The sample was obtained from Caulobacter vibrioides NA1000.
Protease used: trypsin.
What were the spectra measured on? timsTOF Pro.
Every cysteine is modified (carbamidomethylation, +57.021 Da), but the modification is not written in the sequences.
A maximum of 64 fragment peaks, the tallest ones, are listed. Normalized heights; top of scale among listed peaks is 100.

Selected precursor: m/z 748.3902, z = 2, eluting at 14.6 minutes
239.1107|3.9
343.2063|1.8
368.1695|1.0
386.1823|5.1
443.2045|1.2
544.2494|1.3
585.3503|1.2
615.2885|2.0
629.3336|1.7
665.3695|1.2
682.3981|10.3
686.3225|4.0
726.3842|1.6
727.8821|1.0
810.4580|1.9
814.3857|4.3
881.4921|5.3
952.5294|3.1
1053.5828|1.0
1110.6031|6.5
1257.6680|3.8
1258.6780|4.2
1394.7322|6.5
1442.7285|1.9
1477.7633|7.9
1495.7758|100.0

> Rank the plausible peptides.
1. THFGTAAQPNKPAR, probability 0.99

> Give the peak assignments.
239.1107 is b2+, 343.2063 is y3+, 368.1695 is b3-H2O+, 386.1823 is b3+, 443.2045 is b4+, 544.2494 is b5+, 585.3503 is y5+, 615.2885 is b6+, 629.3336 is y12++, 665.3695 is y6-NH3+, 682.3981 is y6+, 686.3225 is b7+, 810.4580 is y7+, 814.3857 is b8+, 881.4921 is y8+, 952.5294 is y9+, 1053.5828 is y10+, 1110.6031 is y11+, 1257.6680 is y12+, 1258.6780 is y12+ iso1, 1394.7322 is y13+, 1495.7758 is precursor+

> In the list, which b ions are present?
b2, b3, b4, b5, b6, b7 and b8.